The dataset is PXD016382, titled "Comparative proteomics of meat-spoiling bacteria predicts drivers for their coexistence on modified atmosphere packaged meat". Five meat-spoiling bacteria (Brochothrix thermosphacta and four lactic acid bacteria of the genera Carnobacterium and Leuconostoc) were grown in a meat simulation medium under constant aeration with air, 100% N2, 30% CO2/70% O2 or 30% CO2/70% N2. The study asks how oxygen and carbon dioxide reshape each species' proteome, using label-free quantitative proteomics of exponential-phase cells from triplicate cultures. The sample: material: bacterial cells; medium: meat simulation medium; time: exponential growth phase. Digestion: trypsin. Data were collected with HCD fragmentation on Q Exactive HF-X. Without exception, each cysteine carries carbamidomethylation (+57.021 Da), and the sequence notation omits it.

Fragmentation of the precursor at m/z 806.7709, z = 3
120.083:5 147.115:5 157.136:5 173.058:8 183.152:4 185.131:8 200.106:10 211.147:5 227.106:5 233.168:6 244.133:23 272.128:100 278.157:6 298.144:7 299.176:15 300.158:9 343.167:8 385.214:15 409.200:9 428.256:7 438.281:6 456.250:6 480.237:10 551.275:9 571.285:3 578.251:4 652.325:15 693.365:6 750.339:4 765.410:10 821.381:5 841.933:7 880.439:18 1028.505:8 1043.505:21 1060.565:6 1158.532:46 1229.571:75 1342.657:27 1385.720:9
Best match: QAVPLLNPEAPFIGTGMEHVAAR [good, 90%]
Mods: none | Molecular formula: C108H172N30O31S | Precursor error: +15.8 ppm | Matched intensity: 12% | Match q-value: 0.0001 | Precursor neutral mass: 2417.291 Da
Ions assigned: 120.083 imm. F; 200.106 b2; 299.176 b3; 693.365 y13++; 841.933 y16++; 1028.505 y10; 1060.565 y20++; 1385.720 y13
Likely co-fragmented peptide: DGVIADYDITAAMMK (2+), giving 147.115 y1; 173.058 b2; 272.128 b3; 278.157 y2; 385.214 b4; 409.200 y3; 456.250 b5; 480.237 y4; 551.275 y5; 571.285 b6; 652.325 y6; 765.410 y7; 880.439 y8; 1043.505 y9; 1158.532 y10; 1229.571 y11; 1342.657 y12